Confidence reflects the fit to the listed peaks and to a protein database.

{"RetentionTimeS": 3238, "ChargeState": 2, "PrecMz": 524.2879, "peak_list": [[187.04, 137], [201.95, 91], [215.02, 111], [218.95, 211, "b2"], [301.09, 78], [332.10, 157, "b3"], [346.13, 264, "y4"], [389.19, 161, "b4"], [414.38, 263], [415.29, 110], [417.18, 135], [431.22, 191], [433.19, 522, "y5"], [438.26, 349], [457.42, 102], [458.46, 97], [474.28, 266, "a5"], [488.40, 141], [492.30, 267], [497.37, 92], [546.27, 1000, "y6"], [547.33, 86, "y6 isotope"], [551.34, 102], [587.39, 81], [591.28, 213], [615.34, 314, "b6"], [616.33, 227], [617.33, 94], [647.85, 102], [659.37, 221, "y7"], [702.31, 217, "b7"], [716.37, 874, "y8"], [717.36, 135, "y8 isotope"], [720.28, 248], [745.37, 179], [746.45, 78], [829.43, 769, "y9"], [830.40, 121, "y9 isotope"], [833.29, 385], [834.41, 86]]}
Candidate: AM(ox)IGIISGGGR (confidence 99%)
Modified residues: oxidation on M2 | Molecular formula: C43H78N14O14S | Theoretical neutral mass: 1046.5543 Da | Matched intensity: 57% | Bond coverage: 6 of 10 | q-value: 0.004 | Order taken from the database: A1-M2, G8-R11

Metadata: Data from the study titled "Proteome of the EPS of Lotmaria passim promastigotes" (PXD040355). Sample details: organism: Lotmaria passim; material: extracellular polymeric substances with extracellular vesicles from promastigotes; time: late-log phase; extract: 100,000 x g ultracentrifugation pellet, in-gel trypsin digest. Proteins were subjected to digestion with trypsin. Fragment spectra were generated by CID and measured on LTQ Orbitrap Velos. Fragments were measured at unit resolution, so match them within 0.5 m/z.